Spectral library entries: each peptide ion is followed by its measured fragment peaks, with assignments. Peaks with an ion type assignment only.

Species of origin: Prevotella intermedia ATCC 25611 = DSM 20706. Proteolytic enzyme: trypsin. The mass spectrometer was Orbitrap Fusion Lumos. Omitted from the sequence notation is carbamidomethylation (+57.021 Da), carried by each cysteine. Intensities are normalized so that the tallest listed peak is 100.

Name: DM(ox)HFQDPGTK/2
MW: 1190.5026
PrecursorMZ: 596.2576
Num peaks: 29
110.07 7 immonium H
129.10 8 y1-H2O+
130.09 3 y1-NH3+
147.11 7 y1+
230.15 3 y2-H2O+
248.16 6 y2+
256.13 6 internal-PGT
285.13 3 internal-HF
305.18 4 y3+
336.13 9 b3-CH4SO+
382.12 2 b3-H2O+
384.22 8 y4-H2O+
400.13 8 b3+
402.23 100 y4+
465.23 9 y8++
483.20 3 b4-CH4SO+
517.26 3 y5+
519.20 3 a4+
528.22 19 internal-HFQD
538.74 3 y9++
547.20 5 b4+
564.26 10 precursor-CH4SO++
611.26 4 b5-CH4SO+
645.32 4 y6+
675.25 8 b5+
726.28 23 b6-CH4SO+
790.28 24 b6+
792.39 12 y7+
929.45 6 y8+
Confidence: high

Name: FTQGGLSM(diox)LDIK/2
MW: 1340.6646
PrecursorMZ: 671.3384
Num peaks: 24
101.07 24 immonium Q
120.08 55 immonium F
129.10 13 y1-H2O+
143.12 9 internal-GL-CO
147.11 21 y1+
171.11 10 internal-GL
221.13 45 a2+
230.11 12 internal-TQ
231.11 17 b2-H2O+
249.12 21 b2+
251.07 7 internal-SM(diox)
260.20 30 y2+
359.17 11 b3-H2O+
375.22 12 y3+
479.18 15 internal-SM(diox)LD
488.31 11 y4+
538.28 35 y10-H2O++
651.34 13 y5+
738.37 53 y6+
851.45 10 y7+
908.47 25 y8+
965.50 100 y9+
1076.53 37 y10-NH3+
1093.56 20 y10+
Confidence: fairly high